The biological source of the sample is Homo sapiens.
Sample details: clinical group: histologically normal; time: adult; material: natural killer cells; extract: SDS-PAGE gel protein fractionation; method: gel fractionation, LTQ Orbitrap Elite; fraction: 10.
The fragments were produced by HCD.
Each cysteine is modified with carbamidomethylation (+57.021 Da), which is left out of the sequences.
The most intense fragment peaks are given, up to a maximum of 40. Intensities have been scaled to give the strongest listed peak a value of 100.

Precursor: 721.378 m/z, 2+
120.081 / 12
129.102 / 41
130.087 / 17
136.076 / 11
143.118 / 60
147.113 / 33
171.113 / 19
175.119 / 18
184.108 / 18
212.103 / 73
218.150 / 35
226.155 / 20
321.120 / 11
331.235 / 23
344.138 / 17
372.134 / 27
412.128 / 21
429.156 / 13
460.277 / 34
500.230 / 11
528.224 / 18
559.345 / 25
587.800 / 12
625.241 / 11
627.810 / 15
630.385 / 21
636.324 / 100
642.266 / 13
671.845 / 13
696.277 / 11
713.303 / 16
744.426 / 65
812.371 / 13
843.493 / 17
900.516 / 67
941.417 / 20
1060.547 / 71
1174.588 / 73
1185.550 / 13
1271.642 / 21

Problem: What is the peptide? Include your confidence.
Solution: VAPNCGVNAVELAK
Confidence in the match: 99%

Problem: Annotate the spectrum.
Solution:
147.113 y1
218.150 y2
331.235 y3
460.277 y4
559.345 y5
630.385 y6
744.426 y7
843.493 y8
900.516 y9
1060.547 y10
1174.588 y11
587.800 y11 2+
1271.642 y12
636.324 y12 2+
671.845 y13 2+
171.113 b2
812.371 b8
129.102 y1-H2O
130.087 y1-NH3
627.810 y12-NH3 2+
143.118 a2
184.108 int(PN-CO)
212.103 int(PN)
372.134 int(PNC)
429.156 int(PNCG)
528.224 int(PNCGV)
642.266 int(PNCGVN)